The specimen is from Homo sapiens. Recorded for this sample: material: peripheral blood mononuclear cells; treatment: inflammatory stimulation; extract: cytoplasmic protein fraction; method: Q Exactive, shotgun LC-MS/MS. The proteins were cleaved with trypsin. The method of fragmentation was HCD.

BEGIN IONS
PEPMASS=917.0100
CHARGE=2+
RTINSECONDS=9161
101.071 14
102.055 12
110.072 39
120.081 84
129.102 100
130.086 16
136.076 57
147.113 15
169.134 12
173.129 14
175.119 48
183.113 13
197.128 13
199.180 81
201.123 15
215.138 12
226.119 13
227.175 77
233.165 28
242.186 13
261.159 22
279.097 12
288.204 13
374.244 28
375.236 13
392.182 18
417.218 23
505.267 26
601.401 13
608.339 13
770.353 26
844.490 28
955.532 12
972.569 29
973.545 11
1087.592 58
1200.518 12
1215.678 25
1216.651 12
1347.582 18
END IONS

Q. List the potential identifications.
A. LIYDLKDQGGELLSLR
Confidence: almost certain, 99%

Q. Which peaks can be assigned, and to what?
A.
immonium Q: 101.071
immonium E: 102.055
immonium Y: 136.076
int. LS-CO: 173.129
y1: 175.119
int. LS-H2O: 183.113
a2: 199.180
int. LS: 201.123
b2: 227.175
int. LK: 242.186
int. YD: 279.097
y2: 288.204
y3: 375.236
int. IYD: 392.182
b4: 505.267
y5: 601.401
y11^2: 608.339
y8: 844.490
y9-NH3: 955.532
y11: 1215.678